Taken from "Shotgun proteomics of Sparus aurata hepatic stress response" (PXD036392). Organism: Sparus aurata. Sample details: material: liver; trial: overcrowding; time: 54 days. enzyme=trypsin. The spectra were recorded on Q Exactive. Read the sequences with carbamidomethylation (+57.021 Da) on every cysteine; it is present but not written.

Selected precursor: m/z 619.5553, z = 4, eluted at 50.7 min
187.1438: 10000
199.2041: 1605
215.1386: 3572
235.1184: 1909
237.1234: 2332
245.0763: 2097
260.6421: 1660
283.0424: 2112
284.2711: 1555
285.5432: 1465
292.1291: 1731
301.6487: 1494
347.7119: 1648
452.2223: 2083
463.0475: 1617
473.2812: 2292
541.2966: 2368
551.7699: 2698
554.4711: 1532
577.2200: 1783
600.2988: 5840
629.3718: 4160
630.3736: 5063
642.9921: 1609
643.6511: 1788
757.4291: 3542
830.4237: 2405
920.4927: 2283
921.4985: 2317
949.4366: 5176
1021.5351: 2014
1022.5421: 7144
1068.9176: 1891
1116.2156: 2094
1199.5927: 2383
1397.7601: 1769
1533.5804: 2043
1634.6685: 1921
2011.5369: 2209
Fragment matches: 452.2223 -> y3 +NYR, 830.4237 -> y6 +QLH, 551.7699 -> y9(2+) +SGQ, 1199.5927 -> y10 +P, 600.2988 -> y10(2+), 235.1184 -> b2 +HP, 949.4366 -> b9
Interpretation: HPGVTVDNEVVEPSGQQLHNYR
Confidence in the match: 90%
Also possible: none in contention
Theoretical neutral mass: 2474.1938 Da; Mass error: -0.7 ppm; Share of listed intensity explained: 21%; Cleavages seen: 6 of 21; Species: Sparus aurata; Observed mass: 2474.192 Da; Residues whose order the peaks leave open: H1-P2, G3-E9, V10-E12, S14-Q16, Q17-H19, N20-R22